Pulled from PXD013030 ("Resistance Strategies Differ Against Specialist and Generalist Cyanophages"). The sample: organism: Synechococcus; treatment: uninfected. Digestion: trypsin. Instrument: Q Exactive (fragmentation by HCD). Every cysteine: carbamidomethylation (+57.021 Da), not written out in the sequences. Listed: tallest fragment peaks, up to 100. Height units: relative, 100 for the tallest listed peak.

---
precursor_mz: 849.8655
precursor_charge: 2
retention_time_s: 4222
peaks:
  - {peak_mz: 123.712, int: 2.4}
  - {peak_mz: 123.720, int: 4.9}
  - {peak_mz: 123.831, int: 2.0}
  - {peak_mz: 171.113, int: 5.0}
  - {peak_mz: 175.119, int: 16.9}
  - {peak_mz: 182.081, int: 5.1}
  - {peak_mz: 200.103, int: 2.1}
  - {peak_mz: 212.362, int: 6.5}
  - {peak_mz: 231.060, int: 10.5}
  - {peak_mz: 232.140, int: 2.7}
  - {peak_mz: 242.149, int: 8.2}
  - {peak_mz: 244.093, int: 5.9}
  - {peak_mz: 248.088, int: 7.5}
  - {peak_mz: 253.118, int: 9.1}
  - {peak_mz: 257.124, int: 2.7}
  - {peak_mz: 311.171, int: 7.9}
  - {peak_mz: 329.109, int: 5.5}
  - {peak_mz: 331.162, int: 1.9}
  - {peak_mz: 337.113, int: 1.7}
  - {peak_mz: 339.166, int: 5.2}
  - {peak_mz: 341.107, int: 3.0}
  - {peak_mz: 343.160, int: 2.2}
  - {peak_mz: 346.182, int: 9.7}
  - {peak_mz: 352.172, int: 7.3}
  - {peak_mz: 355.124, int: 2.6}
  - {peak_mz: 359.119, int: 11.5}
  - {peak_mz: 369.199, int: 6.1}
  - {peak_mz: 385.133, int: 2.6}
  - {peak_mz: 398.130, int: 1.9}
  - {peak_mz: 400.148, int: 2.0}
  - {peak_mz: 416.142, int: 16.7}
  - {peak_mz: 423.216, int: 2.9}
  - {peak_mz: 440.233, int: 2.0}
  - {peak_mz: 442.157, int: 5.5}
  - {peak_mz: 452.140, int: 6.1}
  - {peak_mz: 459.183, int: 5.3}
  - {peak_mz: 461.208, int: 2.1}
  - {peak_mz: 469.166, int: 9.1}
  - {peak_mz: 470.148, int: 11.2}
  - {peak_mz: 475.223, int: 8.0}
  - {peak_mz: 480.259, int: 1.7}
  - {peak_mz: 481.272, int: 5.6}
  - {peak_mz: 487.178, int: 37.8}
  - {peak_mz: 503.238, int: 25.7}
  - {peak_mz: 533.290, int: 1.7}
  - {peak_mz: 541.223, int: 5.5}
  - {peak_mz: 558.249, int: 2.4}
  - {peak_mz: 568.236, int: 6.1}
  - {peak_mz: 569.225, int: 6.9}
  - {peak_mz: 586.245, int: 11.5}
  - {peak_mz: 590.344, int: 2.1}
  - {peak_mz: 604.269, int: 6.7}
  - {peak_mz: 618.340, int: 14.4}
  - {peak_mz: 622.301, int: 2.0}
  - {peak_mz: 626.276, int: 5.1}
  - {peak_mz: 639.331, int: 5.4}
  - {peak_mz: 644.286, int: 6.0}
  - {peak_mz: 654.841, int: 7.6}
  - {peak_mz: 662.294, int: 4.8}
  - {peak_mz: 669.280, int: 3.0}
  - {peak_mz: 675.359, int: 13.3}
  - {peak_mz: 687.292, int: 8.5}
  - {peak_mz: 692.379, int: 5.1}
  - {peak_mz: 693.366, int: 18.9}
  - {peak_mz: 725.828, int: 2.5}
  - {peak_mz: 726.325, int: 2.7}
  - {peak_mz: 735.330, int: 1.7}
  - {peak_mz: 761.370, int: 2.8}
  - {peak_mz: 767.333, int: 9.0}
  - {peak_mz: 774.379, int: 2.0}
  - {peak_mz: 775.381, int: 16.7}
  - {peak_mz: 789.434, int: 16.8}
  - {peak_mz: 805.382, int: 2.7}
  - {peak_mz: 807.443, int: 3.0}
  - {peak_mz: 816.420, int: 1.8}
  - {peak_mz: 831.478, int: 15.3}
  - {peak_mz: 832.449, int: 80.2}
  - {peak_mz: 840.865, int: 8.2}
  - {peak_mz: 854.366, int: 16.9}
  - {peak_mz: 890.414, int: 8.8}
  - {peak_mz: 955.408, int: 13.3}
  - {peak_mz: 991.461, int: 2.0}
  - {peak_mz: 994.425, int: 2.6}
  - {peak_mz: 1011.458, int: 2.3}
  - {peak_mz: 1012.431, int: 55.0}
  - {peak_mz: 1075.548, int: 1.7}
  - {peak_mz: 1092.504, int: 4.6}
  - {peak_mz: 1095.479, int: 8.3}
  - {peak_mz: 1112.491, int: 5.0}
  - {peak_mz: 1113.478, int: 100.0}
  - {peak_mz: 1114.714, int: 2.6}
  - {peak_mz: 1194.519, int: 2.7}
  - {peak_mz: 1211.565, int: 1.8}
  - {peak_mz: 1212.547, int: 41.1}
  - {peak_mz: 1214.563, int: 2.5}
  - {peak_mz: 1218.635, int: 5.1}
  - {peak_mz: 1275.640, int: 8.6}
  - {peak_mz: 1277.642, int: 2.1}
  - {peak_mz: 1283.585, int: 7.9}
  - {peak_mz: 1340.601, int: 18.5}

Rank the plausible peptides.
DDQGAVTGTSYEQ(deam)GNR
Reliability: strong, 90%
Also possible: DDQGAVTGTSYEQGN(deam)R [very weak, 10%]
The doubt is over which residue is modified.

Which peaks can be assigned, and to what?
175.119 y1; 346.182 y3; 475.223 y4; 604.269 y5; 767.333 y6; 854.366 y7; 955.408 y8; 1012.431 y9; 1113.478 y10; 1212.547 y11; 1283.585 y12; 1340.601 y13; 231.060 b2; 359.119 b3; 416.142 b4; 487.178 b5; 586.245 b6; 687.292 b7; 994.425 y9-H2O; 662.294 y13-NH3^2; 725.828 y14-H2O^2; 726.325 y14-NH3^2; 341.107 b3-H2O; 398.130 b4-H2O; 469.166 b5-H2O; 470.148 b5-NH3; 568.236 b6-H2O; 569.225 b6-NH3; 669.280 b7-H2O; 459.183 a5; 558.249 a6; 840.865 precursor-H2O^2; 171.113 internal AV; 244.093 internal DQ; 257.124 internal QGA

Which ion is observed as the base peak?
The peak at m/z 1113.478 belongs to y10, i.e. the last 10 residues (TGTSYEQGNR), charge 1+.

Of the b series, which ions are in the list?
b2, b3, b4, b5, b6 and b7.